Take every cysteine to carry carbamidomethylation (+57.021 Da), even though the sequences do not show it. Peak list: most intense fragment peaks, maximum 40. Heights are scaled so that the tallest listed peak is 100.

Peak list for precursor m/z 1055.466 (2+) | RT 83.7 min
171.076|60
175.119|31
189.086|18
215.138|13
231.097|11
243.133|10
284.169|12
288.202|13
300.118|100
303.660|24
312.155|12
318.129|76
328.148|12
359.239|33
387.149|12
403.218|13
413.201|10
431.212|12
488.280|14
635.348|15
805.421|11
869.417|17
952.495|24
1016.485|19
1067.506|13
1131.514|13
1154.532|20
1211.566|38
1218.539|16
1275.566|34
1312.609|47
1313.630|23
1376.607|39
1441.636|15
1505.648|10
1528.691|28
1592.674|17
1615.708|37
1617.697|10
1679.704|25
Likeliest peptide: STEISSETGSDFSM[Oxidation]FEALR, 0.99
PTMs: oxidation on M14
Molecular formula: C88H136N22O36S
Bond coverage: 16 of 18
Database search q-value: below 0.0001
Organism: Homo sapiens
Residues the ladder does not order: S1-T2, S13-M14
Annotation: b3-H2O (300.118) | b3 (318.129) | b2-H2O (171.076) | y12-CH4SO (1312.609) | y12 (1376.607) | y11-CH4SO (1211.566) | y15-CH4SO (1615.708) | y11 (1275.566) | y3 (359.239) | y1 (175.119) | y14-CH4SO (1528.691) | y15 (1679.704) | y8 (1016.485) | b2 (189.086) | y7 (869.417) | y14 (1592.674) | y10 (1218.539) | y5 (635.348) | y4 (488.280) | internal EI-CO (215.138) | a4 (403.218) | y9-CH4SO (1067.506) | y2 (288.202) | y9 (1131.514) | b4 (431.212) | internal TE (231.097) | y7-CH4SO (805.421) | internal EI (243.133) | b4-H2O (413.201) | y13 (1505.648)

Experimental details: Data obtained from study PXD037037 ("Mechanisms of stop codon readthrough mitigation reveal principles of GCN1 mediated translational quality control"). Species in the dataset: Caenorhabditis elegans and Homo sapiens. Cleavage enzyme: trypsin. Run on Q Exactive HF, fragmented with HCD.